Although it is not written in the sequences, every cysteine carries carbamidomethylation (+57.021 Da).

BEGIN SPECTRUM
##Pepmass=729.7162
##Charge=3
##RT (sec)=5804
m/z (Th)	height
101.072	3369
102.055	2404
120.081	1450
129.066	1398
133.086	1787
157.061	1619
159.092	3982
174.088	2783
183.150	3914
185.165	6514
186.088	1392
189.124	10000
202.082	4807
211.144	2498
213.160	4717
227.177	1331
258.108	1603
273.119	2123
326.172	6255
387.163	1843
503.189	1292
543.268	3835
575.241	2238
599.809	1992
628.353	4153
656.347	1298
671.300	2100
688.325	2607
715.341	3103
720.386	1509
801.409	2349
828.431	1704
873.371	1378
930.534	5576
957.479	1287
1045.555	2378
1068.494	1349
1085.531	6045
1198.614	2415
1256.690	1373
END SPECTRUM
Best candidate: IVWNSDIQEIILSTNSGQIG
Assignment confidence: 90%
Calculated monoisotopic mass: 2186.1219 Da
Error: +2.2 ppm
Share of listed intensity explained: 44%
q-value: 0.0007
Species: Marchantia polymorpha
Precursor neutral mass: 2186.127 Da
Peptide ends: one end was not made by the enzyme
Order not shown by the fragments: I1-V2, W3-D6, Q8-E9, I11-Q18, I19-G20
Assigned peaks: 101.072 = Imm-Q, 102.055 = Imm-E, 159.092 = Imm-W, 185.165 = a2, 189.124 = y2, 213.160 = b2, 273.119 = internal SGQ, 387.163 = internal NSGQ, 503.189 = internal WNSD, 715.341 = b6, 828.431 = b7, 1068.494 = b9-NH3, 1085.531 = b9, 1198.614 = b10

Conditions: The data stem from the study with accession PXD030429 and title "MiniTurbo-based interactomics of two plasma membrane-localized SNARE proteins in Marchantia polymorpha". The sample was taken from Marchantia polymorpha. The proteins were cleaved with trypsin. These are HCD spectra acquired on Q Exactive.